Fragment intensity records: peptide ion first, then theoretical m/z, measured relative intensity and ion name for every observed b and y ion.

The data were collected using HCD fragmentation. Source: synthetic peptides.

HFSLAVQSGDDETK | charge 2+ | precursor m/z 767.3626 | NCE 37
147.113	21	y1
248.160	28	y2
285.135	100	b2
372.167	19	b3
377.203	5	y3
485.251	5	b4
492.230	16	y4
556.288	20	b5
607.257	4	y5
655.356	15	b6
664.278	19	y6
751.310	31	y7
783.415	4	b7
978.437	14	y9
1049.475	6	y10
1249.591	14	y12

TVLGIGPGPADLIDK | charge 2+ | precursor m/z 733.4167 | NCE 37
147.113	25	y1
201.123	81	b2
262.140	12	y2
314.207	9	b3
371.229	39	b4
463.253	16	y9(2+)
488.308	17	y4
491.764	7	y10(2+)
603.335	12	y5
771.425	22	y7
828.446	30	y8
925.499	65	y9
982.520	100	y10
1095.604	15	y11
1152.626	18	y12

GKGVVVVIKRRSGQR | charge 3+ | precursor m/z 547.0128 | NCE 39
175.119	38	y1
186.124	35	b2
243.145	11	b3
342.214	6	b4
447.231	7	y4
550.344	9	y9(2+)
599.878	30	y10(2+)
640.420	7	b12(2+)
649.412	91	y11(2+)
668.930	7	b13(2+)
698.947	16	y12(2+)
727.457	100	y13(2+)

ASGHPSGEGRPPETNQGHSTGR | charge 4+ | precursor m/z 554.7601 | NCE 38
159.076	3	b2
175.119	7	y1
232.140	4	y2
279.143	19	y5(2+)
307.654	5	y6(2+)
333.188	11	y3
353.157	46	b4
420.220	49	y4
427.537	3	y12(3+)
450.210	3	b5
468.718	4	b10(2+)
479.228	3	y9(2+)
498.578	6	y14(3+)
557.279	24	y5
560.600	3	y16(3+)
589.610	8	y17(3+)
592.276	7	y11(2+)
614.300	26	y6
621.961	49	y18(3+)
630.292	7	b13(2+)
640.803	19	y12(2+)
680.816	5	b14(2+)
681.307	3	b21(3+)
723.306	3	b8
737.837	8	b15(2+)
742.359	7	y7
747.364	19	y14(2+)
811.885	3	y15(2+)
830.377	5	b17(2+)
840.396	39	y16(2+)
883.912	100	y17(2+)
932.438	14	y18(2+)
1280.598	6	y12

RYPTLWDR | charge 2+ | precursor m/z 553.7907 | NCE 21
175.119	100	y1
290.146	4	y2
320.172	10	b2
631.356	10	b5
787.410	14	y6
817.436	11	b6
932.462	81	b7
950.473	22	y7